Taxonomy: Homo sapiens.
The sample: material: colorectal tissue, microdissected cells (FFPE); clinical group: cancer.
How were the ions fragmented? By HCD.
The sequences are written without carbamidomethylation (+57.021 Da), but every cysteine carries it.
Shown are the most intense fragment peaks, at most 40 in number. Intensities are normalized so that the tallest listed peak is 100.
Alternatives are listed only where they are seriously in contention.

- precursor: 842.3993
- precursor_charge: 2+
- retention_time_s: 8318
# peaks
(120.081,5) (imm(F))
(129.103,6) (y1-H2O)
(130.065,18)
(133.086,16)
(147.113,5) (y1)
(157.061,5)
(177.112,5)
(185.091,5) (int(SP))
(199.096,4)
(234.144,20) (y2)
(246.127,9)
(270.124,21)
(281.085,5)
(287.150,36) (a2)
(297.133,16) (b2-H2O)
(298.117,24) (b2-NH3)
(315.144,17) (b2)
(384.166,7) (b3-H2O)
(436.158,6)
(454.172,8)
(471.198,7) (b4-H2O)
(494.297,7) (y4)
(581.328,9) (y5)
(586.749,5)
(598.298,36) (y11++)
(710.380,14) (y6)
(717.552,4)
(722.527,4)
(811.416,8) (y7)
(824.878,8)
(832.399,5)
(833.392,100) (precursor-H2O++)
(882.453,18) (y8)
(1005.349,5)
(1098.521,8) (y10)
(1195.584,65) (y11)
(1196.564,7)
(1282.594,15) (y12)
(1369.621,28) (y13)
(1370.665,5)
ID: QWSSPSEATESFLSK
Confidence in the match: high, 99%
Modified residues: none
Explained intensity: 77%
Bond coverage: 11 of 14
Protein: Acyl-coenzyme A diphosphatase NUDT19 (NUDT19, A8MXV4)